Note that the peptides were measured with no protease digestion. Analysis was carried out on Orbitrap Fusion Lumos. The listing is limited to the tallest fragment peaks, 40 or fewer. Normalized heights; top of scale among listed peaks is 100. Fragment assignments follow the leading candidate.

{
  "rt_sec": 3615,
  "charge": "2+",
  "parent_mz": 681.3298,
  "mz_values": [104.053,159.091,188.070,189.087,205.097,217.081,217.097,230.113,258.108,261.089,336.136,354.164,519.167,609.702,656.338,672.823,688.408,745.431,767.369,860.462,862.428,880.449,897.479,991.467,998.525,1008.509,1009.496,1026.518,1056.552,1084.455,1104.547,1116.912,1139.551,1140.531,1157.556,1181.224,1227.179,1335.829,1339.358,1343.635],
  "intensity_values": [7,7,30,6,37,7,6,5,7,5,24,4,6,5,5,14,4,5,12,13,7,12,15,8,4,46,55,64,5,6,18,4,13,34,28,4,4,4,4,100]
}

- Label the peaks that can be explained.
  imm M 104.05 | imm W 159.09 | y1 205.10 | a2 230.11 | b2 258.11 | EM internal 261.09 | y2 336.14 | b3-NH3 354.16 | b5 656.34 | p-NH3(2+) 672.82 | b6-NH3 767.37 | y6 862.43 | b7-NH3 880.45 | b7 897.48 | y7 991.47 | a8 998.53 | b8-H2O 1008.51 | b8-NH3 1009.50 | b8 1026.52 | y8 1104.55 | b9-H2O 1139.55 | b9-NH3 1140.53 | b9 1157.56

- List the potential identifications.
  QELERQLEMW
Reliability: very high

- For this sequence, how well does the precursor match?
  Calculated m/z 681.3295 implies an error of +0.4 ppm.

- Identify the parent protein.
  Midasin (MDN1, Q9NU22), residues 5286 to 5295.

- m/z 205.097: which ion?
  The peak at m/z 205.097 is the ion y1, which here means the last residue (W), charge 1+.

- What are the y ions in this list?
  y1, y2, y6, y7 and y8.